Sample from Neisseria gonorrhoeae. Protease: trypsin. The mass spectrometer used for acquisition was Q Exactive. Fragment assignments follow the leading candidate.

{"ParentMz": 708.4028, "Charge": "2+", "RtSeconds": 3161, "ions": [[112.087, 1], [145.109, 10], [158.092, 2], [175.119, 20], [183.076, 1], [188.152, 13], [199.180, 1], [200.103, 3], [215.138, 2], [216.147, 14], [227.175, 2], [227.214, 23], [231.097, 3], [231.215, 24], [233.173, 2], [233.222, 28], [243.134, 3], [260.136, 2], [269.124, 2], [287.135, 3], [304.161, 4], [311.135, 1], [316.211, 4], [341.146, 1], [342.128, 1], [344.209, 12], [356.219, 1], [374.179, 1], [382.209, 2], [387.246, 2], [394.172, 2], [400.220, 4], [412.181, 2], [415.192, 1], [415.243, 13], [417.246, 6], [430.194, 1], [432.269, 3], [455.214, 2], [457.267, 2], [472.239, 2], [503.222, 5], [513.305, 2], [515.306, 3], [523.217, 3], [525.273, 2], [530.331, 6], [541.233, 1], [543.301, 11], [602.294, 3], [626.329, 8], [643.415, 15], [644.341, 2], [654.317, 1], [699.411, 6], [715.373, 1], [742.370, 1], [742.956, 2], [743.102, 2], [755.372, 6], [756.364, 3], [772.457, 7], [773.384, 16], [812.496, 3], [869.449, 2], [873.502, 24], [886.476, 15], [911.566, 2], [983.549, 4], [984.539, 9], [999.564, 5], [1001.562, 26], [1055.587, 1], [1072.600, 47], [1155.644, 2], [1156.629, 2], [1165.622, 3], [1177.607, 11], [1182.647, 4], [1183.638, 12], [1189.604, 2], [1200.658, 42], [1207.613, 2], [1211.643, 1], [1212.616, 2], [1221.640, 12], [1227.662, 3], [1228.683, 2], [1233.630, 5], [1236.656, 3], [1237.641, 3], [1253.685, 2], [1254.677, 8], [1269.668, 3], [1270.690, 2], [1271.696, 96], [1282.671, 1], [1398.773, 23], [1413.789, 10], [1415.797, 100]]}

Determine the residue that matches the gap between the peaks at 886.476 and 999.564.
The gap comes to 113.088. The residue that fits is leucine or isoleucine (L/I), residue mass 113.084.

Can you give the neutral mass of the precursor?
1414.791 Da, which is the difference m/z − 1.00728 multiplied by 2.

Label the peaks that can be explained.
y1 175.119, y2 304.161, y3 417.246, y4 530.331, y5 643.415, y6 772.457, y7 873.502, y8 1001.562, y9 1072.600, y10 1200.658, b1 216.147, b2 344.209, b3 415.243, b4 543.301, b6 773.384, b7 886.476, b8 999.564, y1-NH3 158.092, y2-NH3 287.135, y3-NH3 400.220, y4-NH3 513.305, y8-H2O 983.549, y8-NH3 984.539, y10-H2O 1182.647, y10-NH3 1183.638, b6-NH3 756.364, b7-NH3 869.449, a1 188.152, a2 316.211, a3 387.246, a4 515.306, precursor 1415.797, internal LL-CO 199.180, internal QA 200.103, internal EL-CO 215.138, internal LL 227.175, internal TE 231.097, internal EL 243.134, internal ELL 356.219, internal AQTE 430.194, internal TELL 457.267, internal QTEL 472.239, immonium R-NH3 112.087, tag ion 145.109

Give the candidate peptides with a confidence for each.
(+144.10)-AQAQTELLLER - 99%
Looks chimeric with: (+144.10)-DNEVLPVQSIR (2+), giving b2 374.179, b3 503.222, b4 602.294, y6 699.411, b5 715.373, y7 812.496, y8 911.566